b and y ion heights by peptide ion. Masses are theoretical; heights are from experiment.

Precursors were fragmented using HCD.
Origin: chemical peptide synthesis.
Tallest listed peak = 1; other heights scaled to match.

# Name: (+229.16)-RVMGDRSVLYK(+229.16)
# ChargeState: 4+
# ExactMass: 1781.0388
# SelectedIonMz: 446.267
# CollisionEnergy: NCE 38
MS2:
193.639 | 0.13 "b1++"
270.173 | 0.03 "y2++"
315.515 | 0.21 "b6+++"
337.204 | 0.02 "b4++"
344.525 | 0.07 "b7+++"
376.276 | 0.91 "y1"
377.548 | 0.04 "b8+++"
386.271 | 0.04 "b1"
394.718 | 0.26 "b5++"
415.243 | 0.03 "b9+++"
469.597 | 0.02 "b10+++"
472.768 | 0.03 "b6++"
497.816 | 0.09 "y6++"
516.285 | 0.04 "b7++"
539.339 | 1.00 "y2"
565.819 | 0.06 "b8++"
583.840 | 0.17 "y8++"
622.361 | 0.10 "b9++"
649.360 | 0.13 "y9++"
652.423 | 0.26 "y3"
698.895 | 0.05 "y10++"
703.892 | 0.10 "b10++"
751.492 | 0.05 "y4"
788.429 | 0.03 "b5"
838.524 | 0.04 "y5"

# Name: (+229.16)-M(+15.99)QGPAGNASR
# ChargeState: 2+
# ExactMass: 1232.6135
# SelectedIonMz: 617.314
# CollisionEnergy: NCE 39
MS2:
175.119 | 1.00 "y1"
262.151 | 0.13 "y2"
333.188 | 0.15 "y3"
377.206 | 0.25 "b1"
447.231 | 0.07 "y4"
504.252 | 0.19 "y5"
505.264 | 0.15 "b2"
562.286 | 0.23 "b3"
575.290 | 0.08 "y6"
672.342 | 0.43 "y7"
729.364 | 0.75 "y8"
730.376 | 0.33 "b5"
787.397 | 0.06 "b6"
857.422 | 0.63 "y9"
901.440 | 0.08 "b7"
972.477 | 0.05 "b8"
1059.509 | 0.03 "b9"

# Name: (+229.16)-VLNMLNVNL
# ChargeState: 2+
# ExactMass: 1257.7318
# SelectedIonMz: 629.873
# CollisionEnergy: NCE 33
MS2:
132.102 | 0.03 "y1"
246.145 | 0.30 "y2"
329.239 | 0.06 "b1"
345.213 | 0.04 "y3"
442.323 | 0.08 "b2"
556.366 | 0.44 "b3"
687.406 | 1.00 "b4"
800.490 | 0.48 "b5"
914.533 | 0.79 "b6"
1013.602 | 0.19 "b7"
1127.644 | 0.02 "b8"

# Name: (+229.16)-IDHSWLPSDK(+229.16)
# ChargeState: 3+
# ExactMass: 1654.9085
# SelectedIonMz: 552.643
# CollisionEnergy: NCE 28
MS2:
298.174 | 0.06 "b3++"
338.197 | 1.00 "y4++"
341.690 | 0.24 "b4++"
376.276 | 0.11 "y1"
394.739 | 0.12 "y5++"
434.729 | 0.81 "b5++"
458.281 | 0.05 "b2"
491.271 | 0.40 "b6++"
578.335 | 0.15 "y3"
595.340 | 0.06 "b3"
675.387 | 0.90 "y4"
682.372 | 0.13 "b4"
788.472 | 0.06 "y5"
868.451 | 0.06 "b5"
981.536 | 0.11 "b6"

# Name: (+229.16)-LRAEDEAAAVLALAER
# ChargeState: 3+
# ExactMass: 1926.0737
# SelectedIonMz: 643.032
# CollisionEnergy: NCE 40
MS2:
175.119 | 0.50 "y1"
250.181 | 0.07 "b2++"
285.700 | 0.02 "b3++"
304.162 | 0.05 "y2"
343.254 | 0.21 "b1"
350.221 | 0.13 "b4++"
375.199 | 0.12 "y3"
407.735 | 0.92 "b5++"
472.256 | 0.49 "b6++"
488.283 | 0.24 "y4"
499.355 | 0.02 "b2"
507.775 | 0.49 "b7++"
543.293 | 0.79 "b8++"
559.320 | 0.60 "y5"
578.812 | 1.00 "b9++"
628.346 | 0.53 "b10++"
672.404 | 0.69 "y6"
684.888 | 0.17 "b11++"
699.435 | 0.04 "b4"
720.406 | 0.09 "b12++"
771.472 | 0.33 "y7"
792.921 | 0.01 "y15++"
814.462 | 0.19 "b5"
842.509 | 0.31 "y8"
913.547 | 0.20 "y9"
943.505 | 0.13 "b6"
984.584 | 0.15 "y10"
1014.542 | 0.15 "b7"
1085.579 | 0.17 "b8"
1113.626 | 0.24 "y11"
1156.616 | 0.31 "b9"
1228.653 | 0.09 "y12"
1255.684 | 0.10 "b10"
1357.696 | 0.02 "y13"
1368.768 | 0.01 "b11"
1428.733 | 0.03 "y14"
1439.806 | 0.01 "b12"

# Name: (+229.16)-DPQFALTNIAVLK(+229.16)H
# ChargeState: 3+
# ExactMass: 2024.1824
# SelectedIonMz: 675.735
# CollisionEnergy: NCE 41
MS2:
156.077 | 0.33 "y1"
257.171 | 0.06 "y2++"
313.713 | 0.09 "y3++"
345.197 | 0.46 "b1"
363.247 | 0.07 "y4++"
398.766 | 0.04 "y5++"
442.250 | 0.05 "b2"
455.308 | 0.02 "y6++"
512.329 | 0.02 "y7++"
513.335 | 0.47 "y2"
570.308 | 1.00 "b3"
626.419 | 0.34 "y3"
717.377 | 0.66 "b4"
725.487 | 0.26 "y4"
788.414 | 0.92 "b5"
796.524 | 0.33 "y5"
901.498 | 0.24 "b6"
909.608 | 0.05 "y6"
1002.546 | 0.08 "b7"
1023.651 | 0.03 "y7"
1116.589 | 0.15 "b8"
1124.699 | 0.03 "y8"
1229.673 | 0.01 "b9"
1300.710 | 0.01 "b10"

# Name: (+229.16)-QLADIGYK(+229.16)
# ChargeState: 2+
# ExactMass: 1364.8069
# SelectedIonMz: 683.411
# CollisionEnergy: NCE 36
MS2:
358.229 | 0.70 "b1"
376.276 | 0.85 "y1"
471.313 | 0.43 "b2"
539.339 | 0.11 "y2"
542.350 | 0.30 "b3"
596.361 | 0.60 "y3"
657.377 | 1.00 "b4"
709.445 | 0.89 "y4"
770.461 | 0.24 "b5"
824.472 | 0.24 "y5"
827.482 | 0.21 "b6"
895.509 | 0.43 "y6"
990.546 | 0.09 "b7"
1008.593 | 0.45 "y7"

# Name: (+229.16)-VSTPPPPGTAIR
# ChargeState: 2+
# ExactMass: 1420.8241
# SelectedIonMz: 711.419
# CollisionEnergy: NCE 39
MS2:
175.119 | 0.16 "y1"
288.203 | 0.02 "y2"
307.685 | 0.11 "y6++"
329.239 | 0.32 "b1"
356.211 | 0.09 "y7++"
359.240 | 0.02 "y3"
404.737 | 0.07 "y8++"
416.271 | 0.29 "b2"
453.264 | 0.04 "y9++"
460.288 | 0.01 "y4"
517.309 | 0.41 "y5"
614.362 | 0.05 "y6"
711.415 | 1.00 "y7"
808.468 | 0.13 "y8"
905.520 | 0.39 "y9"
962.551 | 0.02 "b8"
1006.568 | 0.05 "y10"
1063.599 | 0.01 "b9"
1093.600 | 0.19 "y11"
1134.636 | 0.01 "b10"
1247.720 | 0.02 "b11"

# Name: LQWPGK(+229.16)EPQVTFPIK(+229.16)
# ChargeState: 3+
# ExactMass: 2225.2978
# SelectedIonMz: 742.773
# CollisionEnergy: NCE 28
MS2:
242.150 | 0.57 "b2"
293.710 | 0.14 "y3++"
367.244 | 0.06 "y4++"
376.276 | 0.14 "y1"
428.229 | 0.16 "b3"
489.360 | 0.06 "y2"
534.806 | 0.04 "b7++"
579.858 | 0.12 "y8++"
586.413 | 1.00 "y3"
647.361 | 0.07 "b9++"
696.896 | 0.12 "b10++"
733.481 | 0.24 "y4"
747.419 | 0.08 "b11++"
820.954 | 0.08 "b12++"
823.008 | 0.02 "y10++"
834.529 | 0.23 "y5"
851.519 | 0.06 "y11++"
900.045 | 0.66 "y12++"
933.597 | 0.07 "y6"
939.561 | 0.02 "b6"
993.085 | 0.17 "y13++"
1061.656 | 0.01 "y7"
1068.604 | 0.08 "b7"
1158.708 | 0.06 "y8"

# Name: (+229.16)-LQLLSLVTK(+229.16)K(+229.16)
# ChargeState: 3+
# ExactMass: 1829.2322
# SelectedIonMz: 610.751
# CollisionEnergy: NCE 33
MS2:
343.254 | 0.79 "b1"
367.270 | 0.09 "y2++"
376.276 | 0.45 "y1"
417.794 | 0.36 "y3++"
467.328 | 0.34 "y4++"
471.313 | 0.28 "b2"
523.871 | 0.17 "y5++"
567.387 | 0.62 "y6++"
584.397 | 0.38 "b3"
623.929 | 0.68 "y7++"
680.471 | 0.51 "y8++"
697.481 | 0.28 "b4"
727.989 | 0.32 "b9++"
733.534 | 0.11 "y2"
744.500 | 1.00 "y9++"
784.513 | 0.17 "b5"
834.581 | 0.28 "y3"
897.597 | 0.13 "b6"
933.650 | 0.17 "y4"
996.665 | 0.09 "b7"
1133.766 | 0.09 "y6"

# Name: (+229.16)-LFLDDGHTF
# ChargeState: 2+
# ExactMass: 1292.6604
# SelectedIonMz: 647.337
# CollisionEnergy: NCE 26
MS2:
166.086 | 0.03 "y1"
267.134 | 0.16 "y2"
343.254 | 0.07 "b1"
404.193 | 0.05 "y3"
461.214 | 0.09 "y4"
490.323 | 0.05 "b2"
514.274 | 0.83 "b7++"
564.798 | 1.00 "b8++"
576.241 | 0.11 "y5"
603.407 | 0.05 "b3"
691.268 | 0.01 "y6"
718.434 | 0.31 "b4"
833.461 | 0.40 "b5"
890.482 | 0.78 "b6"
951.421 | 0.03 "y8"
1027.541 | 0.17 "b7"

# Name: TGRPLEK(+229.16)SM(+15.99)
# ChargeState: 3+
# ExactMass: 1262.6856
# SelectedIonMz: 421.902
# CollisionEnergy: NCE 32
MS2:
159.076 | 0.04 "b2"
166.053 | 0.37 "y1"
253.085 | 0.27 "y2"
263.161 | 0.02 "b5++"
315.178 | 0.15 "b3"
327.682 | 0.03 "b6++"
412.230 | 0.01 "b4"
475.265 | 0.02 "y6++"
506.311 | 1.00 "b7++"
525.314 | 0.17 "b5"
549.827 | 0.58 "b8++"
553.315 | 0.05 "y7++"
581.826 | 0.20 "y8++"
610.343 | 0.10 "y3"
654.357 | 0.23 "b6"
739.386 | 0.02 "y4"
949.523 | 0.02 "y6"